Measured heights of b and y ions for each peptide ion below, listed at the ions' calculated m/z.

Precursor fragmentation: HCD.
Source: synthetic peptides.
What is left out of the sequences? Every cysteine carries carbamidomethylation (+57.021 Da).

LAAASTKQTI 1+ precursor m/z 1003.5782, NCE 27
256.166 <130> b3,
327.203 <250> b4,
489.303 <430> y4,
515.282 <200> b6,
590.351 <290> y5,
643.377 <480> b7,
677.383 <320> y6,
748.420 <130> y7,
771.436 <999> b8,
819.457 <200> y8,
872.484 <679> b9

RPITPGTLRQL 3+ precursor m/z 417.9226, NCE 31
132.102 <430> y1,
254.161 <300> b2,
367.245 <999> b3,
392.737 <250> y7²⁺,
416.262 <260> y3,
468.293 <779> b4,
529.346 <320> y4,
622.367 <120> b6,
630.393 <260> y5,
687.415 <779> y6,
784.468 <450> y7

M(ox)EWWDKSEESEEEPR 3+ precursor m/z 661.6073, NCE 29
175.119 <160> y1,
272.172 <999> y2,
277.085 <440> b2,
373.669 <40> y6²⁺,
401.214 <260> y3,
463.165 <460> b3,
530.257 <470> y4,
546.228 <30> y9²⁺,
610.276 <220> y10²⁺,
619.245 <30> b9²⁺,
649.244 <50> b4,
659.299 <420> y5,
667.789 <290> y11²⁺,
746.332 <699> y6,
760.829 <579> y12²⁺,
764.271 <60> b5,
853.868 <490> y13²⁺,
875.374 <400> y7,
918.390 <90> y14²⁺,
979.398 <30> b7,
1004.417 <200> y8,
1091.449 <420> y9,
1108.440 <40> b8,
1219.544 <100> y10,
1334.571 <130> y11

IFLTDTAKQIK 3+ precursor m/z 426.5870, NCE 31
147.113 <529> y1,
258.679 <20> y4²⁺,
260.197 <180> y2,
261.160 <609> b2,
344.721 <200> y6²⁺,
388.255 <150> y3,
402.235 <230> y7²⁺,
452.759 <969> y8²⁺,
509.301 <999> y9²⁺,
516.350 <180> y4,
566.324 <20> b10²⁺,
582.835 <509> y10²⁺,
587.388 <210> y5,
688.435 <340> y6,
803.462 <509> y7,
904.510 <829> y8,
1017.594 <40> y9

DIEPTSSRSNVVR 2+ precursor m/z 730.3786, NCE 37
175.119 <660> y1,
229.118 <357> b2,
274.187 <54> y2,
358.161 <54> b3,
373.256 <36> y3,
409.236 <36> y7²⁺,
452.752 <36> y8²⁺,
551.802 <999> y10²⁺,
574.331 <125> y5,
616.323 <89> y11²⁺,
672.865 <696> y12²⁺,
886.427 <18> b8,
1087.501 <18> b10,
1102.596 <36> y10,
1186.570 <36> b11,
1285.638 <36> b12